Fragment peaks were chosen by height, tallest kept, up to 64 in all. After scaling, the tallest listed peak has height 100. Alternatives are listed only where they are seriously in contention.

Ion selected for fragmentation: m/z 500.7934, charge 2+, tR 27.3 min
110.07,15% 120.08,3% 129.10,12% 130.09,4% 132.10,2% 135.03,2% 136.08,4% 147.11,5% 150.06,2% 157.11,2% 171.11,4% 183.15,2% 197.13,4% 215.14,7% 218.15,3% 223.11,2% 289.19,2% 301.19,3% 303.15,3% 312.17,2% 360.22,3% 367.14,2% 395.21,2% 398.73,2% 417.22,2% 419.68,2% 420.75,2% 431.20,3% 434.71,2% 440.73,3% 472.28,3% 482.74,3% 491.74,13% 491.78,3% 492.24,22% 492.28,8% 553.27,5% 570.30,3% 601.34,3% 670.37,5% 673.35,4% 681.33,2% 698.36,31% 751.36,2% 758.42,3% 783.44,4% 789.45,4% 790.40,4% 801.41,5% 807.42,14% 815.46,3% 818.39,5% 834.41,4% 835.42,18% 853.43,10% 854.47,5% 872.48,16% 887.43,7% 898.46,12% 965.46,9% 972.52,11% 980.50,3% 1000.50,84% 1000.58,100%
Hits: {"KGNDIIAAAK": 0.90}
Modified residues: none
Molecular formula: C43H77N13O14
Calculated monoisotopic mass: 999.5713 Da
Source protein: Vinculin (VCL, P18206)
Order not fixed by the main ion series: N3-I6
Ions assigned:
mz,ion
1000.58,p
872.48,y9
129.10,y1-H2O
492.28,p-NH3^2+
854.47,b9
147.11,y1
783.44,b8
130.09,y1-NH3
218.15,y2
815.46,y8
360.22,y4
289.19,y3

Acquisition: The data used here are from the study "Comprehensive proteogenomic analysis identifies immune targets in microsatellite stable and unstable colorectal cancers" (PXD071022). Derived from Homo sapiens. Sample details: material: primary tumor tissue (colon); clinical group: colorectal adenocarcinoma; extract: HLA class I peptides (W6/32 immunoprecipitation). Prep note: protease digestion skipped. Which instrument? Orbitrap Ascend.